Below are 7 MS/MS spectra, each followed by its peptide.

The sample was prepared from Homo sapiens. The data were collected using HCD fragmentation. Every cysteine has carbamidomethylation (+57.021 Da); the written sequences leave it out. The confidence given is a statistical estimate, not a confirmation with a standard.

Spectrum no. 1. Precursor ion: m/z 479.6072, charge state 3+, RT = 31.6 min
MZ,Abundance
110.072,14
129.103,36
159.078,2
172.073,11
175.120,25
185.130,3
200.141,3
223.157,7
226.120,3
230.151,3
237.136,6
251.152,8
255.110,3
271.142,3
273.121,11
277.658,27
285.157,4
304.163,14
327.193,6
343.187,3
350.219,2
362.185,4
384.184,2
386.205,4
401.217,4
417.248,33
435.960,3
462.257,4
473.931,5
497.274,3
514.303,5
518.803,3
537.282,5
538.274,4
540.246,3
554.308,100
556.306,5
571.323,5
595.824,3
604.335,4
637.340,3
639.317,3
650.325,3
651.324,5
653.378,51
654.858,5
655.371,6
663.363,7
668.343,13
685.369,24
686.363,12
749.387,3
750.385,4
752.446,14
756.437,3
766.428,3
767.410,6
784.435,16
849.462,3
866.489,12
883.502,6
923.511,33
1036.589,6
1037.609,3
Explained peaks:
y1+: 175.12
y2+: 304.16
y3+: 417.25
y4+: 554.31
y4++: 277.66
y5+: 653.38
y5++: 327.19
y6+: 752.45
y7+: 866.49
y8+: 923.51
y8++: 462.26
y9+: 1036.59
y9++: 518.80
y11++: 604.34
y12++: 654.86
b2+: 230.15
b4+: 401.22
b5+: 514.30
b6+: 571.32
b7+: 685.37
b7++: 343.19
b8+: 784.44
b9+: 883.50
y4-NH3+: 537.28
y7-NH3+: 849.46
y11-NH3++: 595.82
b5-NH3+: 497.27
b7-NH3+: 668.34
b8-H2O+: 766.43
b8-NH3+: 767.41
a8+: 756.44
p-NH3+++: 473.93
int TG: 159.08
int GN: 172.07
int HI-CO: 223.16
int VH: 237.14
int HI: 251.15
int TGN-H2O: 255.11
int GNV: 271.14
int TGN: 273.12
int GNL: 285.16
int VHI: 350.22
int TGNL: 386.21
imm H: 110.07
Candidate peptides:
* KTGNLGNVVHIER (99%)
Molecular formula: C61H105N21O19

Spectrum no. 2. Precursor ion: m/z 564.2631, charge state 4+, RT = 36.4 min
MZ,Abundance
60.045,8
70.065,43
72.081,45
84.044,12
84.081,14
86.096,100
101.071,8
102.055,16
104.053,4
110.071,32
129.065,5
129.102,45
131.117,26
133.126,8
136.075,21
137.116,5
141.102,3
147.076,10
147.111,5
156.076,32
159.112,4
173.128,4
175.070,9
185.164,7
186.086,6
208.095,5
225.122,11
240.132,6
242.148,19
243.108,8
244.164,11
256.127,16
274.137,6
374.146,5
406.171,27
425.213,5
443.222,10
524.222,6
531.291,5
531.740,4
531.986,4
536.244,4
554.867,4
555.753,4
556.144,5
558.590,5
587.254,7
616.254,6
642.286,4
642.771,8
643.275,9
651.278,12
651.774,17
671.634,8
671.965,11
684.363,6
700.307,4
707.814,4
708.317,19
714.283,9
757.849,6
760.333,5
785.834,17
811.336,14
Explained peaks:
y1+: 156.08
y2+: 243.11
y3+: 374.15
y7+: 714.28
y8+: 811.34
y8++: 406.17
y12++: 587.25
y13++: 651.28
y16++: 785.83
y16+++: 524.22
y20+++: 671.63
b2+: 242.15
b6+: 684.36
y13-NH3++: 642.77
b2-NH3+: 225.12
int GA: 129.07
int QG: 186.09
int GQKE: 443.22
imm S: 60.05
imm P: 70.07
imm E-H2O: 84.04
imm K-NH3: 84.08
imm L/I: 86.10
imm Q: 101.07
imm E: 102.06
imm M: 104.05
imm H: 110.07
y13-NH3++ 13C: 643.28
y13++ 13C: 651.77
y20+++ 13C: 671.97
Candidate peptides:
* LQGQKEPGDQGPAHPPGADMSH (90%)
Molecular formula: C94H144N30O33S

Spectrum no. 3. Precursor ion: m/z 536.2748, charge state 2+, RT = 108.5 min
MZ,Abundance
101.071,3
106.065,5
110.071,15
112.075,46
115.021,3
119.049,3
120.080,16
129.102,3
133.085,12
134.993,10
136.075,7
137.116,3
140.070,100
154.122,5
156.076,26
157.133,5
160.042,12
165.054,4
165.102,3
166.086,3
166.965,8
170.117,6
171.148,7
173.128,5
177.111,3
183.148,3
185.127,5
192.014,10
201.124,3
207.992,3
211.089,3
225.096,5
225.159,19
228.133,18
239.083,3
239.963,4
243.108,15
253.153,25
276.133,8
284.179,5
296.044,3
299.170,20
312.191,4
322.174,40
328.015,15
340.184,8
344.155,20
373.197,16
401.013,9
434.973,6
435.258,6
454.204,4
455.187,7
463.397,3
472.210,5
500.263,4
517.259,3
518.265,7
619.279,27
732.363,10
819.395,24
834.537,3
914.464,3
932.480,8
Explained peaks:
y1+: 156.08
y2+: 243.11
y3+: 344.16
y4+: 472.21
y5+: 619.28
y6+: 732.36
y7+: 819.40
y8+: 932.48
b1+: 140.07
b2+: 253.15
b3+: 340.18
y2-H2O+: 225.10
y4-H2O+: 454.20
y4-NH3+: 455.19
y8-H2O+: 914.46
b3-H2O+: 322.17
b4-H2O+: 435.26
a1+: 112.08
a2+: 225.16
a3+: 312.19
int LS-CO: 173.13
int LS: 201.12
int FQ: 276.13
imm Q: 101.07
imm H: 110.07
imm F: 120.08
Candidate peptides:
* [Acetyl]-PLSLFQTSH (99%)
Molecular formula: C49H74N12O15

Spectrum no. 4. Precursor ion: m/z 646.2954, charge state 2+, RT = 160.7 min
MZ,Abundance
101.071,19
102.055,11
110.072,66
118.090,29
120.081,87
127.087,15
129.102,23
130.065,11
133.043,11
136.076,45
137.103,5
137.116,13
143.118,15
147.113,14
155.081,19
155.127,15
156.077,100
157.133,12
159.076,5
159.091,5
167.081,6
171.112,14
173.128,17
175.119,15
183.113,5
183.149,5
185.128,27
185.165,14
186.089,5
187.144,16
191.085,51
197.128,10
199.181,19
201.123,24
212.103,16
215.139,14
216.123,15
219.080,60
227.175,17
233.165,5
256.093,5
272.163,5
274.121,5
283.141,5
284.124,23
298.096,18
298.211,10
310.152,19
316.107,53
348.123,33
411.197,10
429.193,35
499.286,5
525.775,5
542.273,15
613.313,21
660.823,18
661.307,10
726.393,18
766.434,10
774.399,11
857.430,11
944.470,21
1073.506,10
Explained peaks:
y1+: 156.08
y2+: 316.11
y3+: 429.19
y4+: 542.27
y5+: 613.31
y6+: 726.39
y7+: 857.43
y8+: 944.47
y9+: 1073.51
b2+: 219.08
b3+: 348.12
y2-H2O+: 298.10
b2-CH4SO+: 155.08
b3-CH4SO+: 284.12
a2+: 191.09
int LAI: 298.21
imm E: 102.06
imm H: 110.07
imm C(cam): 133.04
Candidate peptides:
* M[Oxidation]AESMLAILCH (99%)
Molecular formula: C53H90N14O17S3

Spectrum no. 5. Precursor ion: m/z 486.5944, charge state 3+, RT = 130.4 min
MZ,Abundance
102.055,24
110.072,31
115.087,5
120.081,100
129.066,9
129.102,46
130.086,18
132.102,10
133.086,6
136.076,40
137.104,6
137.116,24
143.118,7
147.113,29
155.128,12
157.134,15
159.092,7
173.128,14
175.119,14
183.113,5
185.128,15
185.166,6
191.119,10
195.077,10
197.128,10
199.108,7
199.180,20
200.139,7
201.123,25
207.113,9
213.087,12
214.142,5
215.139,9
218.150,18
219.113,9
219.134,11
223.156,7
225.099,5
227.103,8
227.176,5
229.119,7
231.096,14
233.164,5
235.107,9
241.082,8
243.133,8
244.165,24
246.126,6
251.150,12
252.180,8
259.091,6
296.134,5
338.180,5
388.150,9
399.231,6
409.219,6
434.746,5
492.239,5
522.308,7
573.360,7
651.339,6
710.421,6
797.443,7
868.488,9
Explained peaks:
y1+: 147.11
y2+: 218.15
y5+: 573.36
y6+: 710.42
y7+: 797.44
y7++: 399.23
y8+: 868.49
y8++: 434.75
b2+: 259.09
y1-H2O+: 129.10
y1-NH3+: 130.09
y2-H2O+: 200.14
y2-NH3+: 201.12
b2-H2O+: 241.08
b3-H2O+: 388.15
a1+: 102.06
a2+: 231.10
int ASH: 296.13
int SHL: 338.18
int LASH: 409.22
imm H: 110.07
imm F: 120.08
Candidate peptides:
* EEFALASHLIEAK (99%)
Molecular formula: C66H104N16O21

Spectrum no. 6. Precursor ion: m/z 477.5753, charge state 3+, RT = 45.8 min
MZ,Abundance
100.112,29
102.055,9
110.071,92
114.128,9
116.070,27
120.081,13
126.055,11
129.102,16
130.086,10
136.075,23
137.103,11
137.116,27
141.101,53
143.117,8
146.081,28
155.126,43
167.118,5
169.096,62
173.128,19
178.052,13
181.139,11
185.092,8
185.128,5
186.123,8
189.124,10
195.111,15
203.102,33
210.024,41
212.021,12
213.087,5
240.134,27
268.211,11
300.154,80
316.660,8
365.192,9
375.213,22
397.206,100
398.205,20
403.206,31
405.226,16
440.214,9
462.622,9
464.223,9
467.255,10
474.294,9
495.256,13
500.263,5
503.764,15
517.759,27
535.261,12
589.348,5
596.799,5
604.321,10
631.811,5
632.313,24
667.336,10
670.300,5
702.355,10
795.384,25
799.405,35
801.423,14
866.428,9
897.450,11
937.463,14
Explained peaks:
y2+: 203.10
y3+: 300.15
y4+: 397.21
y7+: 702.36
y8+: 799.41
y13++: 631.81
y14++: 667.34
b2+: 169.10
b3+: 240.13
b6+: 495.26
b7+: 632.31
b7++: 316.66
b10+: 897.45
b11++: 517.76
y2-H2O+: 185.09
a2+: 141.10
a7+: 604.32
int PP-CO: 167.12
int PP: 195.11
int AHPP: 403.21
int PPAHP: 500.26
imm H: 110.07
Candidate peptides:
* PAAPSAHPPAHPPPS (99%)
Molecular formula: C65H95N19O18

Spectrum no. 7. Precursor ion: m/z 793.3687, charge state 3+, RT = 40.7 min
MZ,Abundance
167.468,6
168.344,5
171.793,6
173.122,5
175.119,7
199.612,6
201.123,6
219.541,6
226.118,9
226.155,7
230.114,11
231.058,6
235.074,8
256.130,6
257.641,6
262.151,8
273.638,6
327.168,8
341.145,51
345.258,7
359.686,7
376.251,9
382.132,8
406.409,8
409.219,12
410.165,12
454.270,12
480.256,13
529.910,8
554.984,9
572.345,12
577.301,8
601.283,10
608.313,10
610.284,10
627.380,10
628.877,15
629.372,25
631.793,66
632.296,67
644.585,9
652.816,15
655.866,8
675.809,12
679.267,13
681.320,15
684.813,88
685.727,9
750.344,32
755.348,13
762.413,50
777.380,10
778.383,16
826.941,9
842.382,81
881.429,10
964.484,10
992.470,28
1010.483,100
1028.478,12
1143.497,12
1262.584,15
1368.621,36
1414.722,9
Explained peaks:
y1+: 175.12
y2+: 262.15
y3+: 409.22
y4+: 480.26
y5+: 608.31
y6+: 755.35
y7+: 842.38
y9+: 1028.48
y10+: 1143.50
y13+: 1368.62
y13++: 684.81
b3+: 256.13
b4+: 327.17
b7+: 610.28
b8+: 681.32
b10+: 881.43
b11+: 1010.48
y7-CH4SO+: 778.38
y9-CH4SO+: 964.48
y13-CH4SO++: 652.82
y13-H2O++: 675.81
b9-H2O+: 750.34
b11-H2O+: 992.47
int SL: 201.12
int AGP: 226.12
int TGA: 230.11
int SM[Oxidation]: 235.07
int PGAD: 341.15
Candidate peptides:
* PTGAGPEASLEPGADSVSM[Oxidation]QAFSR (99%)
Molecular formula: C99H156N28O38S